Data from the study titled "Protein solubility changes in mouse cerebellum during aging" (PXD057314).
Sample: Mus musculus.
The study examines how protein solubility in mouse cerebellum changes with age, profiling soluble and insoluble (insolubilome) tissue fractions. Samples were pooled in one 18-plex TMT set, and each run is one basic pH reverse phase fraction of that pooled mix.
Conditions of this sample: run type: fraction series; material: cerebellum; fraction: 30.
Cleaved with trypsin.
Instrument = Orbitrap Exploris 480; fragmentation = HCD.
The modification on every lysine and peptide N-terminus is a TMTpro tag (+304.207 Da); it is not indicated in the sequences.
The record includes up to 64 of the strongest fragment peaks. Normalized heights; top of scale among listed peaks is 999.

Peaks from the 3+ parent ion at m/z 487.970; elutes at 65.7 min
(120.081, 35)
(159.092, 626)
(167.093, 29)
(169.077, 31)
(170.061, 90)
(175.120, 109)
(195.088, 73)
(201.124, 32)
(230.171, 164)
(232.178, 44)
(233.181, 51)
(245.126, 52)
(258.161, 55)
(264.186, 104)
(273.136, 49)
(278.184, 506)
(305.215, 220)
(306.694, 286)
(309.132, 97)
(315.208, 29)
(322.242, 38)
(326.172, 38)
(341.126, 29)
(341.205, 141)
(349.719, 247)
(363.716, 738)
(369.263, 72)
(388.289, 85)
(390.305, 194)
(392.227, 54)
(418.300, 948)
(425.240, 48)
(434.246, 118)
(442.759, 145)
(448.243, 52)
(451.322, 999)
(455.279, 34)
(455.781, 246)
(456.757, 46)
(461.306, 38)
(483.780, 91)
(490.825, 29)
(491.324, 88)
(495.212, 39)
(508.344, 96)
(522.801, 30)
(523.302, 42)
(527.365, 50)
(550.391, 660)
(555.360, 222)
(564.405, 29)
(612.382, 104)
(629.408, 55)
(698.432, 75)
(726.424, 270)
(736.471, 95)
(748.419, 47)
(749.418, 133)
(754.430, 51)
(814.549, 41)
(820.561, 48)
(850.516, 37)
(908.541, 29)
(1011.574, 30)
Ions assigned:
imm W	159.092
int HG-CO	167.093
int HG	195.088
b2++	278.184
whole tag	305.215
b3++	306.694
int HGN	309.132
b4++	363.716
a1	390.305
b1	418.300
b5-NH3++	448.243
y1	451.322
b5++	456.757
int HGNW	495.212
y6++	522.801
a2	527.365
y2	550.391
b2	555.360
b3	612.382
a4	698.432
b4	726.424
y3	736.471
y4	850.516
b6	1011.574
Best candidate: LHGNWVK
Certainty: secure
Not ruled out: n/a
Modifications: only the fixed ones
Molecular formula: C56[13C]14H110N14[15N]4O15
Monoisotopic mass: 1460.8749 Da
Bonds covered: 6 of 6
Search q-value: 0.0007
From protein: Phosphatidylinositol glycan anchor biosynthesis, class G (Pigg, D3Z3Y1)
Location: 384-390
Observed mass: 1460.888 Da
Order taken from the database: none